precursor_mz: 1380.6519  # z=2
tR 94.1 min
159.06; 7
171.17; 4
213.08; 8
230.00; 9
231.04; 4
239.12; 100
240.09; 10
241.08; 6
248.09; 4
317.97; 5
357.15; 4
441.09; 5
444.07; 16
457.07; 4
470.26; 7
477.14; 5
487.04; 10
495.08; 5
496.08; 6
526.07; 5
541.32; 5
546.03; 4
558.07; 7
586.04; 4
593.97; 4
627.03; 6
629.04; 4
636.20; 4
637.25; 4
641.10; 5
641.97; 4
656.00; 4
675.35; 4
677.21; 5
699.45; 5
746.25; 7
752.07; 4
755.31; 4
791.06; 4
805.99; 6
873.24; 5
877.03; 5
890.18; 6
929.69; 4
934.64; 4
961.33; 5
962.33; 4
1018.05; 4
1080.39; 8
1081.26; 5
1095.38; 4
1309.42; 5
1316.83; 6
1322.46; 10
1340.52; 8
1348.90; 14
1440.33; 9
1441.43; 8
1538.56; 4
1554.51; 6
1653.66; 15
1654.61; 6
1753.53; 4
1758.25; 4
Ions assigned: 159.06 -> imm W, 230.00 -> y2-18, 248.09 -> y2, 444.07 -> y4, 487.04 -> b5, 558.07 -> y5, 656.00 -> b6-17, 746.25 -> y7, 1080.39 -> y10, 1081.26 -> y10 iso1, 1322.46 -> y13-17, 1440.33 -> y14, 1441.43 -> y14 iso1, 1554.51 -> y15, 1653.66 -> y16, 1654.61 -> y16 iso1
Peptide: GSDNIWYTAVVNTGSDYGNSTNPVTK (90%)
Mods: none | Elemental formula: C119H178N32O44 | Error: +7.9 ppm | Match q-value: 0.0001 | From protein: Uncharacterized protein ORF70 (ORF70, F1D192) | Residues: 58-83 | Neutral mass: 2759.289 Da | Stretches of unproven order: G1-I5, W6-V10, T13-D16, Y17-N19, S20-T21, P23-V24, T25-K26

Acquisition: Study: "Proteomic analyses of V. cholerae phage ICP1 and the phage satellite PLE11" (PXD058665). Species listed for the study: Vibrio cholerae O1 biovar El Tor str. N16961 and Vibrio phage ICP1_2006_E. Sample conditions: strain: ICP1_2006_Dha_E deltaCRISPR deltacas2-3; material: purified ICP1 virions; genotype: PLE-negative host; treatment: infection with ICP1_2006_Dha_E deltaCRISPR deltacas2-3 at MOI 2.5. The enzyme used for digestion was trypsin. Precursors were fragmented using HCD; instrument: Orbitrap Fusion Lumos. Fragment tolerance: 0.5 m/z.